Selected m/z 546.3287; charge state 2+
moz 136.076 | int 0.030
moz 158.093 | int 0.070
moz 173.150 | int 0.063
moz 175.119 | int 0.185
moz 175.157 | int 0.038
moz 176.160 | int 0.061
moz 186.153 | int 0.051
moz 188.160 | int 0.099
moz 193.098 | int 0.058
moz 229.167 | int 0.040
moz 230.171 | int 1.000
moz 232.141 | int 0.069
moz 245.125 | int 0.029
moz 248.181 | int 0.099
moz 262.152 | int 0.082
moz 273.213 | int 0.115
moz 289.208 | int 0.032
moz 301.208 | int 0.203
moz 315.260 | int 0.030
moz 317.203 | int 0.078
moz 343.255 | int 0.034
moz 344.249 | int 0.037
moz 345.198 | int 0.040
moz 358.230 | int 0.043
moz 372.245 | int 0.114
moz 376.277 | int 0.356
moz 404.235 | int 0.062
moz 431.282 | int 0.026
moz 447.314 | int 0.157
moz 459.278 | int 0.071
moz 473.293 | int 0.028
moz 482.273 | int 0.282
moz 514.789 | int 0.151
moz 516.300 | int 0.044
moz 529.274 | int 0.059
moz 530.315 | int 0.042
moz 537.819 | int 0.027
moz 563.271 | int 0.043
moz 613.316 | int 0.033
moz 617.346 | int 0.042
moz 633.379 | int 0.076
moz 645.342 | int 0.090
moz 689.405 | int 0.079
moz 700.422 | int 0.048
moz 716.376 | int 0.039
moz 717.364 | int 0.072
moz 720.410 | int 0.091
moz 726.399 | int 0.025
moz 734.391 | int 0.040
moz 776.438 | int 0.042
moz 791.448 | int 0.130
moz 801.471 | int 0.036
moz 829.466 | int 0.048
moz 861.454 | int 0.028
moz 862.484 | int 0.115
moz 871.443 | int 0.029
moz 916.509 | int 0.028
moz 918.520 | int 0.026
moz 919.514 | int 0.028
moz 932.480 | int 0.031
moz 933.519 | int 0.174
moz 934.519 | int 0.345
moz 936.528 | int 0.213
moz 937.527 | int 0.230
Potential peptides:
* (+229.16)-AASGEAK(+229.16), probability 75%
Measured neutral mass: 1090.643 Da
Labelled peaks: y1+ +K(+229.16) (376.28), y2+ +A (447.31), y4+ +GE (633.38), y5+ +S (720.41), y6+ +A (791.45), b1+ +(+229.16)-A (301.21), b2+ +A (372.25), b3+ +S (459.28), b4+ +G (516.30), b5+ +E (645.34), b6+ +A (716.38), a1+ (273.21), a2+ (344.25), a3+ (431.28), a5+ (617.35), precursor-NH3++ (537.82), tag ion (230.17)

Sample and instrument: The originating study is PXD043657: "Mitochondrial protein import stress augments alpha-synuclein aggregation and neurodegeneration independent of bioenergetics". Organism(s): Mus musculus. Recorded for this sample: material: spinal cord, Triton X-100 insoluble fraction; extract: 0.5% Triton X-100 insoluble fraction. Proteolysis: trypsin. Measured on Orbitrap Fusion Lumos.